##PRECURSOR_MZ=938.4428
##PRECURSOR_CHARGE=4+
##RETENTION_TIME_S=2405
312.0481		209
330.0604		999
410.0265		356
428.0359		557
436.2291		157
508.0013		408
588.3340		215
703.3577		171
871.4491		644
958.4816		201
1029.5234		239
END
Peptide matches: {"QDVTPATAEHQASAPAHAPDPVADEQSASPADLQAEK": 0.60, "something else": 0.40}
Precursor neutral mass: 3749.742 Da
What each peak is: 588.3340: y5 | 703.3577: y6 | 871.4491: y8 | 436.2291: y8(2+) | 958.4816: y9 | 1029.5234: y10

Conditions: Sample species: Klebsiella pneumoniae. Sample details: extract: phosphopeptide enrichment. The proteins had been digested by trypsin. The data come from TripleTOF 5600.